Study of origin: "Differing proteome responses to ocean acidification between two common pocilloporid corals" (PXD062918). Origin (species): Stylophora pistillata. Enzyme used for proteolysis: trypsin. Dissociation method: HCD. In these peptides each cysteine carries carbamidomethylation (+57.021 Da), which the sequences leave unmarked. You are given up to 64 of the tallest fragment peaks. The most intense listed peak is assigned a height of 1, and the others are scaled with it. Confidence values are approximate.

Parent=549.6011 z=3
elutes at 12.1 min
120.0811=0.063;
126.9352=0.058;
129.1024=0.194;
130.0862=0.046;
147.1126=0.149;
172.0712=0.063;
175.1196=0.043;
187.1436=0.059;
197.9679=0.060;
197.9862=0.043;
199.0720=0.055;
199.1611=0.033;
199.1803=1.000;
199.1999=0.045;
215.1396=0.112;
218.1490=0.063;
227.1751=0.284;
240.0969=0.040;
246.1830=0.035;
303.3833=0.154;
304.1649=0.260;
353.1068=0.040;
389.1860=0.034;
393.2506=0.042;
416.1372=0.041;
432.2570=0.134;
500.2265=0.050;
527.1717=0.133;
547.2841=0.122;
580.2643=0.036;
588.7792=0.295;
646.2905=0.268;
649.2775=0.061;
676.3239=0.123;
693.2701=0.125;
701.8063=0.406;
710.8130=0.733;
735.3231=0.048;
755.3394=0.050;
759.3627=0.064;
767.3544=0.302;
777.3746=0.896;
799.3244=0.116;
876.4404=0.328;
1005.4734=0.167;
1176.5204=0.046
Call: IIEDGNEVTEDREK
Estimated probability: 99%
Modified residues: none
Chemical formula: C67H111N19O29
Explained intensity: 76%
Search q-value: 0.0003
Protein match: Ankyrin-3 (Ank3, A0A2B4SBY2)
Protein positions: 1580-1593
Measured neutral mass: 1645.781 Da
Residues whose order the peaks leave open: G5-N6, R12-E13
Identified fragments: y1 147.1126, y3 432.2570, y4 547.2841, y5 676.3239, y6 777.3746, y6^2+ 389.1860, y7 876.4404, y8 1005.4734, y10^2+ 588.7792, y11^2+ 646.2905, y12^2+ 710.8130, y13^2+ 767.3544, b2 227.1751, y1-18 129.1024, y1-17 130.0862, y6-18 759.3627, y10-17^2+ 580.2643, y12-18^2+ 701.8063, a2 199.1803, int. GN 172.0712, int. EDGN 416.1372